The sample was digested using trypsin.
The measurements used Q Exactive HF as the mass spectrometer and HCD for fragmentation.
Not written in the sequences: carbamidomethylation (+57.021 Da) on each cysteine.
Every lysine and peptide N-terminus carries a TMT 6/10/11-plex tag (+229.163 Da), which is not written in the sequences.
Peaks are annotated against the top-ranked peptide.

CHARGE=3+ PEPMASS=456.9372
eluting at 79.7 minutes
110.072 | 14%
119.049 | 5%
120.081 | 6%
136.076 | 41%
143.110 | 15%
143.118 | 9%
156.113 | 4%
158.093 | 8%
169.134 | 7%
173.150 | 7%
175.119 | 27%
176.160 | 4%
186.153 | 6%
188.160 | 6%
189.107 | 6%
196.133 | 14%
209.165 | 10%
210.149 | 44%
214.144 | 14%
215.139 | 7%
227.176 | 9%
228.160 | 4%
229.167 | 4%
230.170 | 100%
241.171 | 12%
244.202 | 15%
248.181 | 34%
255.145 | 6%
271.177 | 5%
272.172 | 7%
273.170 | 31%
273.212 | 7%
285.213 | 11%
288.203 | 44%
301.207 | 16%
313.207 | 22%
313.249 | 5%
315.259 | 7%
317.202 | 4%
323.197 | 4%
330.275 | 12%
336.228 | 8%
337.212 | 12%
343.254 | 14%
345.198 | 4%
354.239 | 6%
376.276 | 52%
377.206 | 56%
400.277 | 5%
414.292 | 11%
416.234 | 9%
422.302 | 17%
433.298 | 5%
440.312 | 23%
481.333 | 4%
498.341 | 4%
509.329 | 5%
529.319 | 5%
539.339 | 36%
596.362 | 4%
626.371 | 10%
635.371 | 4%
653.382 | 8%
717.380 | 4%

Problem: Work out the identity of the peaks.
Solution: 376.28 [y1], 539.34 [y2], 377.21 [b1], 717.38 [b5], 509.33 [b3-CH4SO], 596.36 [b4-CH4SO], 653.38 [b5-CH4SO], 136.08 [immonium Y], 230.17 [cleaved tag]

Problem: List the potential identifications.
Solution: M(ox)PVSGIYK
ID confidence: 0.95

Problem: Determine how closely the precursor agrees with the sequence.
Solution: The deviation from the calculated m/z of 456.9369 is +0.7 ppm.

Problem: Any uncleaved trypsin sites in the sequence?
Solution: Zero missed sites.

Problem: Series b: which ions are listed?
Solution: b1 and b5.

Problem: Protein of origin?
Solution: Tr-type G domain-containing protein (EHUX00137_LOCUS28554, A0A6V2T6A1), residues 364 to 371; it is shared, with other genes numbering 2.